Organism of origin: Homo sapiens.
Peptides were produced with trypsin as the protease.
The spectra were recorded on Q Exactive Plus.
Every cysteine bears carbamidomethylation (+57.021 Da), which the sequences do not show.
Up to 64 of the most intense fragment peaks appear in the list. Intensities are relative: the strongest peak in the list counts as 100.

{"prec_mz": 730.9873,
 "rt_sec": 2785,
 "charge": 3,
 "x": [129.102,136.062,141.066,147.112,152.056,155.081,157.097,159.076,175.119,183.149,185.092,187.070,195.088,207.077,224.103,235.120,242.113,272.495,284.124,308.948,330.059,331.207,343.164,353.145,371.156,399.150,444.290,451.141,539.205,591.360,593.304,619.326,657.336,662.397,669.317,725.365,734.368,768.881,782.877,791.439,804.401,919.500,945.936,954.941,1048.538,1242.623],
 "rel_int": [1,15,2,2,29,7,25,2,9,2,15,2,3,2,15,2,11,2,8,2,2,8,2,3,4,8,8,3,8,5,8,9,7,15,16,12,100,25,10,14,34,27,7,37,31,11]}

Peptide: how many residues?
21 amino acid residues.

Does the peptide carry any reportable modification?
Yes, it carries phosphorylation on S7.

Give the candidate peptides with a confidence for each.
SPGEDAS(ph)PGAGHEQEAFLGVR
Confidence: 99%

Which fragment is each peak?
734.368 = y14²⁺, 954.941 = y19-H3PO4²⁺, 804.401 = y16-H3PO4²⁺, 1048.538 = y9, 919.500 = y8, 768.881 = y15-H3PO4²⁺, 157.097 = a2, 224.103 = b3-H2O, 185.092 = b2, 662.397 = y6, 791.439 = y7, 725.365 = y14-H2O²⁺, 1242.623 = y11, 242.113 = b3, 175.119 = y1, 284.124 = int PGE, 399.150 = int PGED, 539.205 = b6-H2O, 331.207 = y3, 593.304 = y10²⁺, 444.290 = y4, 155.081 = int PG, 657.336 = y12²⁺, 591.360 = y5, 371.156 = b4, 195.088 = int GH, 353.145 = b4-H2O, 159.076 = int GE-CO, 187.070 = int GE

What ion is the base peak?
The ion y14²⁺ gives the peak at m/z 734.368; it corresponds to the last 14 residues (PGAGHEQEAFLGVR), charge 2+.

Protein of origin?
Beta/gamma crystallin domain-containing protein 1 (CRYBG1, Q9Y4K1), residues 274 to 294.